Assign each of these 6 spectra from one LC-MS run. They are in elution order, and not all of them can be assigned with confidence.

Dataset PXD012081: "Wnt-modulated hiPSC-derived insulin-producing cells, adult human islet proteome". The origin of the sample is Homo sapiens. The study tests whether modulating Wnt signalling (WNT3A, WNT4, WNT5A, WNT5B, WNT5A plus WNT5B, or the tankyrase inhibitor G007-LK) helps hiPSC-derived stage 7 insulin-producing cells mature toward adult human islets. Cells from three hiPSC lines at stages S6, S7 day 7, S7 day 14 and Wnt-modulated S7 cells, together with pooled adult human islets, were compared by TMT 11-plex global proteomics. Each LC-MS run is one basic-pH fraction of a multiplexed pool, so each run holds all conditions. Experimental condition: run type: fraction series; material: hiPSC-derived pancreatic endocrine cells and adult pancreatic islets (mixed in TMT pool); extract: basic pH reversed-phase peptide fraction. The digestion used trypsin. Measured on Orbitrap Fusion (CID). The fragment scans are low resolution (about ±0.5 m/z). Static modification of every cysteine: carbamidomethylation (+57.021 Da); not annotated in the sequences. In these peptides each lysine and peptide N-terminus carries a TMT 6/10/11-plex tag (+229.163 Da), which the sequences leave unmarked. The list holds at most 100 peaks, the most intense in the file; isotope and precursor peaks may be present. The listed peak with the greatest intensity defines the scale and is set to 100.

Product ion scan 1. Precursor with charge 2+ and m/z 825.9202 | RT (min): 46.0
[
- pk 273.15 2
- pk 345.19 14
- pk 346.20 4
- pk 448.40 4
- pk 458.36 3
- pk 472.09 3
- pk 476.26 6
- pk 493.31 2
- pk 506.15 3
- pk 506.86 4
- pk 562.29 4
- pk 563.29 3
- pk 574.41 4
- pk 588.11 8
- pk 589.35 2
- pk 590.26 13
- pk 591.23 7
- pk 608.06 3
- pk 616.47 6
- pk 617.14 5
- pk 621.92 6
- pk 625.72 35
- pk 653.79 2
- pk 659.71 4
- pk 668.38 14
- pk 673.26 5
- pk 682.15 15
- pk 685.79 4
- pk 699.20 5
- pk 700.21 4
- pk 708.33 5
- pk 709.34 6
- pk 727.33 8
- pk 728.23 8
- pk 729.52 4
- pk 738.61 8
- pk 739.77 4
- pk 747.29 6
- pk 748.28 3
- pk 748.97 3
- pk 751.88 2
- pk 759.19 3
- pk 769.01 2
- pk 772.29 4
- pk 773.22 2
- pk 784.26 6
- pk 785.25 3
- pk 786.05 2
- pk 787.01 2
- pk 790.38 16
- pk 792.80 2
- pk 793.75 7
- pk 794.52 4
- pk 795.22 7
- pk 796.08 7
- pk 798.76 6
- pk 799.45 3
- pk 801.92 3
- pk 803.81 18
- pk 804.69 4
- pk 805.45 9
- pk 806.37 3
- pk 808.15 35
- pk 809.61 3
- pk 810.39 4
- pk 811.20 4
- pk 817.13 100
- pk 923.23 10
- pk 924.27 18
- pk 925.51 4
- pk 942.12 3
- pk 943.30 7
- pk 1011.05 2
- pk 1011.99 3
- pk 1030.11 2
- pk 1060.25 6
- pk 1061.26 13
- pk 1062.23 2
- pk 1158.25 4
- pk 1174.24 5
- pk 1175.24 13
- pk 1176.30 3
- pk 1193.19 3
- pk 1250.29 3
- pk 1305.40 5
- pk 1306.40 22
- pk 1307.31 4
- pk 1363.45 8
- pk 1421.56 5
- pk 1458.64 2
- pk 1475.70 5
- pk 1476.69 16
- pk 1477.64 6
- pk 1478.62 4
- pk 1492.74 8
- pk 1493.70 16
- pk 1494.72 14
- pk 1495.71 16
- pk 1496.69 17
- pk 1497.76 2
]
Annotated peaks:
y6 708.33
y8 +TN 923.23
b1 +D 345.19
b2 +M 476.26
b3 +N 590.26
b4 +H 727.33
b9++ 625.72
b10++ +I 682.15
b11 +I 1475.70
b11++ 738.61
y7-NH3 805.45
b4-H2O 709.34
b5-H2O 810.39
b6-H2O 924.27
b11-NH3 1458.64
a3 562.29
y7-NH3 13C 806.37
Possible sequences:
- DMNHTNSYGIIR picked at isotope +1 (tentative)
- DMNHTN[+0.9840]SYGIIR (tentative)
Neutral mass: 1649.826 Da (M+1 peak)

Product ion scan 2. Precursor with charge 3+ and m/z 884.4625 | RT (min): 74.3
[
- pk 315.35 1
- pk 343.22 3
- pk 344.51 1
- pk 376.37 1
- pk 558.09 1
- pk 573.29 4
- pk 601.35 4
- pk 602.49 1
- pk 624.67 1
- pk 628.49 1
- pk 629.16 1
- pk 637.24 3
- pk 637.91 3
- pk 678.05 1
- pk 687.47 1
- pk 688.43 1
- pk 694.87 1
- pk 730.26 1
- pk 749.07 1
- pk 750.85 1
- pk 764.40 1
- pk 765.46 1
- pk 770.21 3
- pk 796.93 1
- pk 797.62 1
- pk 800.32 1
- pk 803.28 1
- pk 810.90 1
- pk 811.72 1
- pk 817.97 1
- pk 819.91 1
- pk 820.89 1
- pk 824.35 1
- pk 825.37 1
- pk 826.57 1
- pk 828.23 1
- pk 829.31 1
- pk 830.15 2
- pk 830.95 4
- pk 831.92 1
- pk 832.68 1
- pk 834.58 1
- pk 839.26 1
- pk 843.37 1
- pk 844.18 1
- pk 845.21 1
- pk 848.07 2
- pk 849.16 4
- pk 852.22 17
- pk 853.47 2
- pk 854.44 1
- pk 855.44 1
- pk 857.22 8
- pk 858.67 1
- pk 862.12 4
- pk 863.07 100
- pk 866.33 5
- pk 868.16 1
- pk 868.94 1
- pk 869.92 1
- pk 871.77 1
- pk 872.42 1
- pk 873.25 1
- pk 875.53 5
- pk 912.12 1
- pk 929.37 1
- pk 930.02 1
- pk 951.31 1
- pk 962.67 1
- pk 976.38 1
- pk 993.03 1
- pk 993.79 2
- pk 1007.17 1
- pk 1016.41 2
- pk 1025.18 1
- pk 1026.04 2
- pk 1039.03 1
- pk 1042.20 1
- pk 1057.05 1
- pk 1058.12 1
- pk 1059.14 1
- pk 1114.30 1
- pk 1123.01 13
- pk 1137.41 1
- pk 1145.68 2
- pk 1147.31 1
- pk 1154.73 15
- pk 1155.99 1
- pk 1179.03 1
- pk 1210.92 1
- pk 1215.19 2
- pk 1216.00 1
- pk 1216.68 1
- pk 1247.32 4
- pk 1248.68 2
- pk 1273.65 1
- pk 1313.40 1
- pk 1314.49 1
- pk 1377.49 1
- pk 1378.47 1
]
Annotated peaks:
y3 +PQK 601.35
y7++ 637.24
y16++ 1154.73
y16+++ 770.21
b1 +L 343.22
y11-H2O++ 852.22
b14-H2O++ 1016.41
y3 13C 602.49
Possible sequences:
- LPQMETEGM[+15.9949]DEGKEPQK picked at isotope +1 (tentative)
- LPQM[+15.9949]ETEGMDEGKEPQK picked at isotope +1 (doubtful)
Neutral mass: 2650.366 Da (M+1 peak)

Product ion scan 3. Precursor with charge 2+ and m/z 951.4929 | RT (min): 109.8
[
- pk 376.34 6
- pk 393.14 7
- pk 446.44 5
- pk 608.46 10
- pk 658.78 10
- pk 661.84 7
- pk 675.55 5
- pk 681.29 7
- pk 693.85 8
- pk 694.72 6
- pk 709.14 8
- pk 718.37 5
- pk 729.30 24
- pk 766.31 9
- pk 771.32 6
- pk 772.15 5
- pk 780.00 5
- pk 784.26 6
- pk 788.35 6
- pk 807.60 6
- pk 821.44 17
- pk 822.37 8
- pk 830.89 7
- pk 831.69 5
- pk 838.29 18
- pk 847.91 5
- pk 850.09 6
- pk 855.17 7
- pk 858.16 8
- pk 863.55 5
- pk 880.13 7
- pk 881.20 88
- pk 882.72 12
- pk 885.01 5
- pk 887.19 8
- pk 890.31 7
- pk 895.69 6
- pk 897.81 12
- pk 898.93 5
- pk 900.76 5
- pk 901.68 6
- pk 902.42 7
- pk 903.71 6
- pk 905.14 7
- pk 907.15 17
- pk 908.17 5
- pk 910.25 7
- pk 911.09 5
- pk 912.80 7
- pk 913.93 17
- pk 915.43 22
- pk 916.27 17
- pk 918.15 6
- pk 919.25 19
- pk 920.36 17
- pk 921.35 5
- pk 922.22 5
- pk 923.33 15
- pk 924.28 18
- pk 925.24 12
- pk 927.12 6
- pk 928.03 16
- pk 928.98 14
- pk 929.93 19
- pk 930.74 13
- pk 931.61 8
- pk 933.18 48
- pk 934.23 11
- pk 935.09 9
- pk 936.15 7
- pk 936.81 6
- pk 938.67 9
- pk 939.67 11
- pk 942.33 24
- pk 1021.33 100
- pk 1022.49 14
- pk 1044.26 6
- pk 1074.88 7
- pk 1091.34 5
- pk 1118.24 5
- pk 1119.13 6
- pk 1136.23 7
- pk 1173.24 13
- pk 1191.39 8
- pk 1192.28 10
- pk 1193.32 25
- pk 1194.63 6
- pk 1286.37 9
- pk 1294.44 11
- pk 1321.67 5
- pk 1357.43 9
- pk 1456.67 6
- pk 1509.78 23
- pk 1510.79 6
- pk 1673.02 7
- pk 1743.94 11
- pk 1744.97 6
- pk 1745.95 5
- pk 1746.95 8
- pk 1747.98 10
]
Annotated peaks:
y7 729.30
y8 +E 858.16
y9 +Y 1021.33
y11 +GN[+0.9840] 1193.32
y12 +T 1294.44
b1 +Y 393.14
b4 +SQT 709.14
b5 +G 766.31
b6 +N[+0.9840] 881.20
b7 +Y 1044.26
b8 +E 1173.24
b9 +L 1286.37
b10 +A 1357.43
b11 +V 1456.67
a4 681.29
y14 or b12-H2O 1509.78
precursor-H2O++ 942.33
y9 13C 1022.49
Possible sequences:
- YSQTGN[+0.9840]YELAVALSR (confident)
Molecular formula: C81[13C]4H133N20[15N]O28 | Intensity explained: 34% | Bonds covered: 10 of 14 | Neutral mass: 1900.971 Da

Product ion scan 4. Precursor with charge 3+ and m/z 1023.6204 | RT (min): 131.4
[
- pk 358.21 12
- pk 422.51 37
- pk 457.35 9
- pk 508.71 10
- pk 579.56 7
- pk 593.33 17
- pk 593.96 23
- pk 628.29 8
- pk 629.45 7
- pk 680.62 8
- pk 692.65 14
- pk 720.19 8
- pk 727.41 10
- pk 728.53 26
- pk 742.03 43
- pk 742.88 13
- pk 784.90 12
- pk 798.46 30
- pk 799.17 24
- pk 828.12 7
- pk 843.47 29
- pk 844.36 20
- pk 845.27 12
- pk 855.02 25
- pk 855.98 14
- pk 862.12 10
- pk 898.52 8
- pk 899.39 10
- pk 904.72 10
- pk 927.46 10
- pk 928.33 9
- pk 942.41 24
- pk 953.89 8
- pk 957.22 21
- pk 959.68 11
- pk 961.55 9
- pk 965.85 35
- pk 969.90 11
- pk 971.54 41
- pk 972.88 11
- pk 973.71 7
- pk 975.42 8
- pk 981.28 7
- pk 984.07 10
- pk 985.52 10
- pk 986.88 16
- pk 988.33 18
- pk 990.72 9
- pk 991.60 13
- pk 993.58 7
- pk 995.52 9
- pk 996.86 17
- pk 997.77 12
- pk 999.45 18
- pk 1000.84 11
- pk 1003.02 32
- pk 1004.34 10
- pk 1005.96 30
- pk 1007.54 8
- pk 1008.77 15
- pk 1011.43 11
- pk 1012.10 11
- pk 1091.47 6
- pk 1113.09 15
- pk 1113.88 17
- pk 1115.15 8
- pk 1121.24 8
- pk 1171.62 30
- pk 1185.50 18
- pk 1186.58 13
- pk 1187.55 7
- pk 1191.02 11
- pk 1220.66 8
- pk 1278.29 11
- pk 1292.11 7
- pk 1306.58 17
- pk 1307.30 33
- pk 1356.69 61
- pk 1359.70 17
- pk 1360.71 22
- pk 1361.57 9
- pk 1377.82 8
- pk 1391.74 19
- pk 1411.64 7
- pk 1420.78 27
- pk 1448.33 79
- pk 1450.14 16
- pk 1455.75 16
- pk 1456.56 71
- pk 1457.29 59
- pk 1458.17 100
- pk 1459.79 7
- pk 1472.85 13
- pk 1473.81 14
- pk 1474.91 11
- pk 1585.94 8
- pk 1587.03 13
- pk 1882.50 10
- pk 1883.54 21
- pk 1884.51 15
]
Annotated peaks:
y5++ 422.51
y10 1359.70
y10++ 680.62
y11 +I 1472.85
y12 +I 1585.94
y15++ +PTV 942.41
y17++ +TK 1171.62
y18++ +V 1220.66
y20++ +GN 1306.58
b1 +Q 358.21
b2 +V 457.35
b4 +GN 628.29
b5 +V 727.41
b7++ +TK 593.33
b9++ +PT 692.65
b10++ +V 742.03
b11++ +I 798.46
b12++ +I 855.02
b17++ 1113.09
b18++ +K 1292.11
y5 or y13++ 843.47
y11 13C 1473.81
Possible sequences:
- QVGNVTKPTVIISQEGDKVVIR picked at isotope +1 (leaning)
- QVGNVTKPTVIISQ[+0.9840]EGDKVVIR (doubtful)
Neutral mass: 3067.839 Da (M+1 peak)

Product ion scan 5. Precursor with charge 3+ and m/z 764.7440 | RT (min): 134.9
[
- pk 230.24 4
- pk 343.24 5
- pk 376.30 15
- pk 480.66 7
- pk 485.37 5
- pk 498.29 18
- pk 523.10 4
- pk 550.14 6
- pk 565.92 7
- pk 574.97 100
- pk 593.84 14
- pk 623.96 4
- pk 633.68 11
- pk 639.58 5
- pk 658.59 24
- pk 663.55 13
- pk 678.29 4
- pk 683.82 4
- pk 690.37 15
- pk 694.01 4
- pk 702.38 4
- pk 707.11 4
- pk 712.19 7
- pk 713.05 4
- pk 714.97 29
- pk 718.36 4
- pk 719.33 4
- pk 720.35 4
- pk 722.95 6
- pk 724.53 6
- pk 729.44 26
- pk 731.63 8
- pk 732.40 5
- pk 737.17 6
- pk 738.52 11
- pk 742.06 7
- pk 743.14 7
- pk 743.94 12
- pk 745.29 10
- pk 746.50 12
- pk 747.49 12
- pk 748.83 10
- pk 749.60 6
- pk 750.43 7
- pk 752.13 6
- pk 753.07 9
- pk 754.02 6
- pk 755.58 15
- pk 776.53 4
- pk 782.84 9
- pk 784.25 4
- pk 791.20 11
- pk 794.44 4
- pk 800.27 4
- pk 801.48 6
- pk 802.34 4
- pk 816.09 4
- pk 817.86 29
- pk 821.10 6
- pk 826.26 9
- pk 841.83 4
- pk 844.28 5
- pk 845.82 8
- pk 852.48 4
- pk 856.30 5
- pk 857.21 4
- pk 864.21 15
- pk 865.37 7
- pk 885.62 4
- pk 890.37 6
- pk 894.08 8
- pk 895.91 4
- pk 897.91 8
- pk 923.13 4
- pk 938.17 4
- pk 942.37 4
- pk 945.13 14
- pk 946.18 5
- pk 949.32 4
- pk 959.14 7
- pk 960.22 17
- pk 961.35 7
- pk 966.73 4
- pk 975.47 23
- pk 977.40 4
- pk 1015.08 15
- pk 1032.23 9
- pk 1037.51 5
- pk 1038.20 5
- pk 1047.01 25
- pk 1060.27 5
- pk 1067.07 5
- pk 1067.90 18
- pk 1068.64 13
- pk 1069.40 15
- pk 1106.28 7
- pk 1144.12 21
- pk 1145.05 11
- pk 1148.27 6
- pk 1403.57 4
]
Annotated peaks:
y1 +K 376.30
y4 +AQH 712.19
y6 +PE[+21.9819] 960.22
y8++ +LL 593.84
y9++ +E 658.59
y10++ +I 714.97
y14++ 894.08
y15++ +Y 975.47
b1 +I 343.24
b6 864.21
b7 +I 977.40
b8 +E 1106.28
b12++ 791.20
b13++ +A 826.26
b14++ +Q 890.37
y6-H2O 942.37
y4 13C 713.05
y6 13C 961.35
Possible sequences:
- IYGADDIELLPEAQHK plus a sodium ion in place of a proton (+21.982 Da), site not determined (fairly confident)
Neutral mass: 2291.210 Da

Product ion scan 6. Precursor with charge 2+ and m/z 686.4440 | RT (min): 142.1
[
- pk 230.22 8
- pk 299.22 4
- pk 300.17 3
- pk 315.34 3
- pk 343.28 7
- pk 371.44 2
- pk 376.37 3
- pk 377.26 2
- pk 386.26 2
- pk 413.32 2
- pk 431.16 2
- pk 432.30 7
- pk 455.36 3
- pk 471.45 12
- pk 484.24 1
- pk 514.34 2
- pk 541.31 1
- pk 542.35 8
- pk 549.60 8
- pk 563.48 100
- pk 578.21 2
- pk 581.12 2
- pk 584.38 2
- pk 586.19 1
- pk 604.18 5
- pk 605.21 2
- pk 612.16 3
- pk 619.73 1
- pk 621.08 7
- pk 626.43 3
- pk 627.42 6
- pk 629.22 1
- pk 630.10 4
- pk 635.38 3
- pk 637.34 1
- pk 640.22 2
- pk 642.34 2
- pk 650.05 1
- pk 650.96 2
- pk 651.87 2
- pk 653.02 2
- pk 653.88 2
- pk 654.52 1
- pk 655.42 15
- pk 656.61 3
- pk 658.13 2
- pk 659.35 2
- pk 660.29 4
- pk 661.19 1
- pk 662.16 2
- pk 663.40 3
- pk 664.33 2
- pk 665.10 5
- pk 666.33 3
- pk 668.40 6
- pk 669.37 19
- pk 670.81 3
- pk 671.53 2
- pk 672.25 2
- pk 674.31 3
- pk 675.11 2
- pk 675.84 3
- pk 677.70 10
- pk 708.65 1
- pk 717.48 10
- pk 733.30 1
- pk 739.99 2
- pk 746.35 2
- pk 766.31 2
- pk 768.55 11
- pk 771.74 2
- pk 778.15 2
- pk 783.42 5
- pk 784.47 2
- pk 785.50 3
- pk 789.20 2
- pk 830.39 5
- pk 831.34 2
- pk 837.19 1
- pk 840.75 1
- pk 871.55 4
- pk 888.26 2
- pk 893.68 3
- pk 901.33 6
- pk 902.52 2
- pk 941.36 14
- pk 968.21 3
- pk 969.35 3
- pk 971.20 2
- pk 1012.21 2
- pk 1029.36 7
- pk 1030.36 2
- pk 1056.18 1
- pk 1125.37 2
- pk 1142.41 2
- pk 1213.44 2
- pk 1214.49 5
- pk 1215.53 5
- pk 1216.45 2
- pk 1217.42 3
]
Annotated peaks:
y4 717.48
y5 +I 830.39
b1 +L 343.28
b2 +Q 471.45
b3 +A 542.35
b4 +I 655.42
b5 +L 768.55
b6++ +K 563.48
a1 315.34
a3 514.34
precursor-H2O++ 677.70
b4 13C 656.61
y5 13C 831.34
Possible sequences:
- LQAILKPM (confident)
Molecular formula: C58[13C]8H116N12[15N]2O14S | Intensity explained: 41% | Bonds covered: 6 of 7 | Neutral mass: 1370.873 Da